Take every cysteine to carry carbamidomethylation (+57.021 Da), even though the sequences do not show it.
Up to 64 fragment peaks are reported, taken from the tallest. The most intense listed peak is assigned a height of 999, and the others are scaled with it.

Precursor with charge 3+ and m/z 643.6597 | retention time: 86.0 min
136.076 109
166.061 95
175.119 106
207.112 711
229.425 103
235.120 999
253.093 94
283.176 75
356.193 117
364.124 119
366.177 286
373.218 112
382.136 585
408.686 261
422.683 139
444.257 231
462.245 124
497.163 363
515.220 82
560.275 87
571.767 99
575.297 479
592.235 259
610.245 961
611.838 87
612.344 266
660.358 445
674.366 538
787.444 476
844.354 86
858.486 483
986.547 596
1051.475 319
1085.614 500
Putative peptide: IDHEDPHVQALVMAPTR
Match probability: 0.99
PTMs: none; Molecular formula: C83H133N25O26S; Calculated mass: 1927.9574 Da; Cleavages seen: 12 of 16; Protein's organism: Caenorhabditis elegans; Precursor neutral mass: 1927.957 Da; Stretches of unproven order: I1-H3, E4-D5, P15-T16
Assignments:
136.076 109 ?
166.061 95 ?
175.119 106 y(1)+
207.112 711 ?
229.425 103 ?
235.120 999 int. PH
253.093 94 int. DH
283.176 75 ?
356.193 117 y(3)-NH3+
364.124 119 int. DHE-H2O
366.177 286 b(3)+
373.218 112 y(3)+
382.136 585 int. DHE
408.686 261 ?
422.683 139 b(7)++
444.257 231 y(4)+
462.245 124 int. PHVQ
497.163 363 int. DHED
515.220 82 ?
560.275 87 ?
571.767 99 b(10)++
575.297 479 y(5)+
592.235 259 b(5)-H2O+
610.245 961 b(5)+
611.838 87 y(11)++
612.344 266 ?
660.358 445 ?
674.366 538 y(6)+
787.444 476 y(7)+
844.354 86 b(7)+
858.486 483 y(8)+
986.547 596 y(9)+
1051.475 319 ?
1085.614 500 y(10)+

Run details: Biological source: Caenorhabditis elegans. Recorded for this sample: material: whole animals, neuronal proteins labelled by TurboID; genotype: pkc-1(nj3) loss of function; pan-neuronal TurboID; time: young adult; extract: streptavidin-enriched proteins, total peptides. Cleavage enzyme: trypsin. The instrument in this experiment was Q Exactive HF; ions were fragmented by HCD.